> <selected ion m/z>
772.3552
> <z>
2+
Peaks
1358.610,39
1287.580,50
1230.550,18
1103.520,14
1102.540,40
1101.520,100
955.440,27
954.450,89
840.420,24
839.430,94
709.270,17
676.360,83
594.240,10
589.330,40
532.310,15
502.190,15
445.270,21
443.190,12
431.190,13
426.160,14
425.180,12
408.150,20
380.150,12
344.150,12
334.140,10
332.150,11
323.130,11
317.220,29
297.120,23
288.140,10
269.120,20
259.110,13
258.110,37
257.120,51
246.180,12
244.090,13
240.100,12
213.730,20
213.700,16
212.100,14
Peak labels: {"246.180": "y2 +VK", "317.220": "y3 +A", "445.270": "y4 +Q", "532.310": "y5 +S", "589.330": "y6 +G", "676.360": "y7 +S", "839.430": "y8 +Y", "954.450": "y9 +D", "1101.520": "y10 +F", "1230.550": "y11 +E", "1287.580": "y12 +G", "1358.610": "y13 +A", "257.120": "b3 +GQA", "443.190": "b5 +GE", "240.100": "b3-NH3", "297.120": "b4-NH3", "425.180": "b5-H2O", "426.160": "b5-NH3", "258.110": "internal AGE", "334.140": "internal GEF"}
Peptide candidates:
1. GQAGEFDYSGSQAVK	0.99
Precursor error: +0.5 ppm | Protein's organism: Rattus norvegicus | Neutral mass: 1542.696 Da | Peptide ends: one end was not made by the enzyme | Order not shown by the fragments: G1-Q2, V14-K15

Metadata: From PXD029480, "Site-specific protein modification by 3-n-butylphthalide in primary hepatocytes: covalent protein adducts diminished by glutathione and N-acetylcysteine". Biological source: Rattus norvegicus. The protease here was trypsin. Note that the instrument was Q Exactive HF-X.